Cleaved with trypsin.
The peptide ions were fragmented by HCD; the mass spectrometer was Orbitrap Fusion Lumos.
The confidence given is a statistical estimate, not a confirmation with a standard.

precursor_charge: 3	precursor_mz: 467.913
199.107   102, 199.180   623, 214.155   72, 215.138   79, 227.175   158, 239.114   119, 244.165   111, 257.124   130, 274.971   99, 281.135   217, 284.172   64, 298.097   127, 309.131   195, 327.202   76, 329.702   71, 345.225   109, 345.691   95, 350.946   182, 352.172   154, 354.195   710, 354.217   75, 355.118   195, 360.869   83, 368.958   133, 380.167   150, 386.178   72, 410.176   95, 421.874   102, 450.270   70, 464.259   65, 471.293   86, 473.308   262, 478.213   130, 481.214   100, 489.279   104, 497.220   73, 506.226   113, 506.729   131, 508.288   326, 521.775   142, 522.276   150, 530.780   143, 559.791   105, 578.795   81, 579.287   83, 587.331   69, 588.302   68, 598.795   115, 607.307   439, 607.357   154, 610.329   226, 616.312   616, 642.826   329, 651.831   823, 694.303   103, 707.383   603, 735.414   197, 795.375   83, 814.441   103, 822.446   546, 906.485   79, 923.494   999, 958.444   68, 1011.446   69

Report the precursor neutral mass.
It comes to 1400.717 Da, via (m/z − 1.00728) × 3.

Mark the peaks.
ion	m/z
int(HT)	239.114
int(GGGH)	309.131
y3	345.225
y4	508.288
y9-H2O 2+	521.775
y9-H2O 2+ 13C	522.276
y9 2+	530.780
y11-H2O 2+	578.795
y11-NH3 2+	579.287
y12-H2O 2+	607.307
y5	607.357
y12 2+	616.312
y13-H2O 2+	642.826
y13 2+	651.831
y6	735.414
b9	795.375
y7	822.446
y8	923.494

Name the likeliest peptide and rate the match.
VAGGGHTSQVYAVR, 0.99